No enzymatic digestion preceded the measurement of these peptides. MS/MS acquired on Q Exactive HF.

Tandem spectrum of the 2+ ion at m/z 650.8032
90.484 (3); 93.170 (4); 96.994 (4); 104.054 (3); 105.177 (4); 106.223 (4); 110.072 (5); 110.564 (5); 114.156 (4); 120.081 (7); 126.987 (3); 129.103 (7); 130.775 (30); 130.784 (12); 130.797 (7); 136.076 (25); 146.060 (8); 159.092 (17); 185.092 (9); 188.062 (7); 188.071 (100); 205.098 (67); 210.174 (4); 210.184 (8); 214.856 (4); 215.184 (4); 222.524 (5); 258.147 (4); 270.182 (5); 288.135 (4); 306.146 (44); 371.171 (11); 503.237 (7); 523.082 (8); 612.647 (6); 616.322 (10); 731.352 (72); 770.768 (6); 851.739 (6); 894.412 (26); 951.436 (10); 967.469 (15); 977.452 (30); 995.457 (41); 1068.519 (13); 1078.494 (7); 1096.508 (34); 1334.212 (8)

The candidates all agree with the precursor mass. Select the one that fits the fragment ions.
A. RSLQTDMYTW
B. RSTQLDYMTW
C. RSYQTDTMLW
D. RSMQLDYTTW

D fits best.

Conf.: very high, 99%
Peak labels:
- 104.054: imm. M
- 136.076: imm. Y
- 159.092: imm. W
- 205.098: y(1)
- 288.135: y(2)-H2O
- 306.146: y(2)
- 503.237: b(4)
- 616.322: b(5)
- 731.352: b(6)
- 894.412: b(7)
- 967.469: a(8)
- 977.452: b(8)-H2O
- 995.457: b(8)
- 1068.519: a(9)
- 1078.494: b(9)-H2O
- 1096.508: b(9)